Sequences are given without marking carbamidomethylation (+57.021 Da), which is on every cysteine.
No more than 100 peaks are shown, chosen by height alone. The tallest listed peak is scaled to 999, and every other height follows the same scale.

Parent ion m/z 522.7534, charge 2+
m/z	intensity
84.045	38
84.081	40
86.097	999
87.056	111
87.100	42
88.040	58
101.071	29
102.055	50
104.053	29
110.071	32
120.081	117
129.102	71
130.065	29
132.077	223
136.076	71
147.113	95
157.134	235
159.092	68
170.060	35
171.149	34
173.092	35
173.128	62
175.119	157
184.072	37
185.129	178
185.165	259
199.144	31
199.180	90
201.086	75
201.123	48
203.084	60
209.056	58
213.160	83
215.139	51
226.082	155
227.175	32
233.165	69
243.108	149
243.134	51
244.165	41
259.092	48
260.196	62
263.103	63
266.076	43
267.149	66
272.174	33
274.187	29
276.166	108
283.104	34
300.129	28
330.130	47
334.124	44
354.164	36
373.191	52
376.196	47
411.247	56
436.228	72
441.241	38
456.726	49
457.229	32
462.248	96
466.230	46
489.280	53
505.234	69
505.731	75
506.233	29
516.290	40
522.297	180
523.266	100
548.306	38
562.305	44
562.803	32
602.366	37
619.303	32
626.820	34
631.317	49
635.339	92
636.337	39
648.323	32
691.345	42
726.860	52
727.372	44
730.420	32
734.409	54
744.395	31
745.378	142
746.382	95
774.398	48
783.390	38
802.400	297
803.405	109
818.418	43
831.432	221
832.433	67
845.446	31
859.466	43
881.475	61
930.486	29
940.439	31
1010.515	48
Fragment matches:
* 175.119 = y1
* 276.166 = y2
* 462.248 = y3
* 648.323 = y4
* 745.378 = y5
* 373.191 = y5^2+
* 802.400 = y6
* 243.108 = b2
* 300.129 = b3
* 727.372 = y5-H2O
* 456.726 = y7-H2O^2+
* 226.082 = b2-NH3
* 283.104 = b3-NH3
* 87.056 = a1
* 84.045 = immonium Q-NH3
* 101.071 = immonium Q
* 159.092 = immonium W
* 457.229 = y7-H2O^2+ 13C
* 746.382 = y5 13C
* 803.405 = y6 13C
Sequence: NQGPWWTR (prob. 99%)
Formula: C48H65N15O12; Intensity explained: 23%; Bond coverage: 6 of 7; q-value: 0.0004; Protein: Lipase maturation factor (PSYICH_LOCUS7248, A0A9P0GDQ7); Position in protein: 551-558; Organism: Psylliodes chrysocephalus; Neutral mass: 1043.492 Da; Order taken from the database: N1-Q2

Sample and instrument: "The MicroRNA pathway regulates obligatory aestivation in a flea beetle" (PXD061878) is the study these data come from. In terms of species, the sample is from Psylliodes chrysocephalus. The enzyme used for digestion was trypsin. Instrument = Q Exactive; fragmentation = HCD.